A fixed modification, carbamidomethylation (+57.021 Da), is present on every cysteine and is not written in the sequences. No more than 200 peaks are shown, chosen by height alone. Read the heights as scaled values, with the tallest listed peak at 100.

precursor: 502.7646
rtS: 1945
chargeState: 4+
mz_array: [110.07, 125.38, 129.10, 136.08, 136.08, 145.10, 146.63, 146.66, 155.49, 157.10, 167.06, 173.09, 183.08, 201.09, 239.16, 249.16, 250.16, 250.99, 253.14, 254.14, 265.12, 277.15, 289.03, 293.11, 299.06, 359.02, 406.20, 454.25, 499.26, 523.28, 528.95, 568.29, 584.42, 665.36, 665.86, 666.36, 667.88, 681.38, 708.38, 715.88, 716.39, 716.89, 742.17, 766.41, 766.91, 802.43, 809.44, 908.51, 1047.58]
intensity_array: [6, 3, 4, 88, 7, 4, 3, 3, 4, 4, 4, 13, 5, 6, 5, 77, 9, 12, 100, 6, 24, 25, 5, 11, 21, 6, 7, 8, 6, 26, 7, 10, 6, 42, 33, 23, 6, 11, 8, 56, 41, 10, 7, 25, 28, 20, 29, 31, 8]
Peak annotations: y(4) (454.25) | y(5) +N (568.29) | y(6) +I (681.38) | y(7) +Q (809.44) | y(8) +V (908.51) | y(9)++ +H (523.28) | y(12)++ +GNL (665.36) | y(13)++ +T (715.88) | y(14)++ +T (766.41) | b(2) +LY (277.15) | b(3) +E (406.20) | a(2) (249.16) | AT-CO internal (145.10) | AT internal (173.09) | EA-H2O internal (183.08) | EA internal (201.09) | YE-CO internal (265.12) | YE internal (293.11) | imm H (110.07) | imm Y (136.08) | a(2) M+1 (250.16) | y(12)++ M+1 (665.86) | y(12)++ M+2 (666.36) | y(13)++ M+1 (716.39) | y(13)++ M+2 (716.89) | y(14)++ M+1 (766.91)
Putative peptide: LYEATTGNLHVQINAHAR
Reliability: 0.99
Formula: C87H138N28O27; Cleavages seen: 11 of 17; Source protein: WD repeat-containing protein 54 (WDR54, Q9H977); Residues: 236-253

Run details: The biological source of the sample is Homo sapiens. Fragmentation mode: HCD.